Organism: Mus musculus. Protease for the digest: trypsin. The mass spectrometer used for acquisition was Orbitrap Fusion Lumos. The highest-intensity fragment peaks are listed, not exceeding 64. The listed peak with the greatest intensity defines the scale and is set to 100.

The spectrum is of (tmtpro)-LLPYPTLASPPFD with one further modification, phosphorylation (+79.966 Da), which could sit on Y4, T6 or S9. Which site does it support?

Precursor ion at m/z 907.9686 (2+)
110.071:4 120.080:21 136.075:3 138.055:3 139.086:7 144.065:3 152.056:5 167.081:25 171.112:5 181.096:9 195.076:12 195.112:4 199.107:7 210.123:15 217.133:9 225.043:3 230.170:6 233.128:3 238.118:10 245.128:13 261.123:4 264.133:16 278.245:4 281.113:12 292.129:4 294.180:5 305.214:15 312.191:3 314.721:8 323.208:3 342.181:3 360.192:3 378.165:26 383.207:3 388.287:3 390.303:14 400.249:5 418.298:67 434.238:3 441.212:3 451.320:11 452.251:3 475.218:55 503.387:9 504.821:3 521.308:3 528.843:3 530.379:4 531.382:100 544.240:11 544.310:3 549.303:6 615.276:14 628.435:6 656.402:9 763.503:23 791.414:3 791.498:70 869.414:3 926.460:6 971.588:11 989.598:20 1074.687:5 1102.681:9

A fit to b(6) at 989.598 and b(7) at 1102.681 is obtained with S9 and not with T6. The observation of b(4) at 791.498, b(6) at 989.598 and b(7) at 1102.681 is consistent with S9 and inconsistent with Y4. So it is S9: (tmtpro)-LLPYPTLAS(ph)PPFD.

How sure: confident, 99%
Explained peaks: y(2) +FD 281.113; y(3) +P 378.165; y(4) +P 475.218; b(1) +(tmtpro)-L 418.298; b(2) +L 531.382; b(3) +P 628.435; b(4) +Y 791.498; b(6) +PT 989.598; b(7) +L 1102.681; y(5)-H3PO4 544.240; y(6)-H3PO4 615.276; y(9)-H3PO4 926.460; b(6)-H2O 971.588; a(1) 390.303; a(2) 503.387; a(4) 763.503; a(7) 1074.687; PT-CO internal 171.112; PT-H2O internal 181.096; PP internal 195.112; PT internal 199.107; PF-CO internal 217.133; PY-CO internal 233.128; PF internal 245.128; PY internal 261.123; PTL-H2O internal 294.180; PTL internal 312.191; PPF internal 342.181; imm. F 120.080; imm. Y 136.075; tag ion 305.214